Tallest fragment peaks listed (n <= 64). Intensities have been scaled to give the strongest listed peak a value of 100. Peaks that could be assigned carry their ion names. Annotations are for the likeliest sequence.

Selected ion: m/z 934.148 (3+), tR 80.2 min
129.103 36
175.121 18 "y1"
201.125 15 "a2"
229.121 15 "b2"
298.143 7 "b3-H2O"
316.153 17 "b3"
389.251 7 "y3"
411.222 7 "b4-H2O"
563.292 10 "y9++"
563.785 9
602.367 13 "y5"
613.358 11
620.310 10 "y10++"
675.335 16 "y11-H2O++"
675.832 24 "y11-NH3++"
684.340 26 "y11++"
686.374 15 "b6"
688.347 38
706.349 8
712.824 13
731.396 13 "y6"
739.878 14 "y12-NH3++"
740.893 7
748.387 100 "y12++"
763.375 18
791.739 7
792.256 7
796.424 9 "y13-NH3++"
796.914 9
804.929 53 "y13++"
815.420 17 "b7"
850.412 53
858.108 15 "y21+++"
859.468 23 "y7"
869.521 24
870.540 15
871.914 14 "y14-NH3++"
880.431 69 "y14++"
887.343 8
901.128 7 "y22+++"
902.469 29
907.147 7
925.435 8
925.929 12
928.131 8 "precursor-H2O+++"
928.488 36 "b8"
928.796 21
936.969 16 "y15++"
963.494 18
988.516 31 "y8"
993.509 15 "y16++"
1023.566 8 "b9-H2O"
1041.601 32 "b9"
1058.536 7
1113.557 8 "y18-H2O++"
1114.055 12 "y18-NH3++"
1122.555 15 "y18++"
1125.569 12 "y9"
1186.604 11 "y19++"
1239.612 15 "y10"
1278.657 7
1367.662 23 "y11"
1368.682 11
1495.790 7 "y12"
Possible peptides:
1. VESLKEELIC[+47.9847]LKQNHEQEVNTLR | 0.45
2. VESLKEELLC[+47.9847]LKQNHEQEVNTLR | 0.45

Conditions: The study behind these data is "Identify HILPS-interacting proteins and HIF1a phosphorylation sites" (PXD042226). Organism of origin: Homo sapiens. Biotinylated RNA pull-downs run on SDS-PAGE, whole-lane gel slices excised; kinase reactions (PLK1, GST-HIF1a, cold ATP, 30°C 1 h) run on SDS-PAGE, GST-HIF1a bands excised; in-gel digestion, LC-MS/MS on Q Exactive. Sample details: material: RNA pull-down eluate; treatment: bait: biotinylated antisense HILPS RNA (control). For digestion, trypsin was used. Acquisition details: instrument Q Exactive, fragmentation HCD.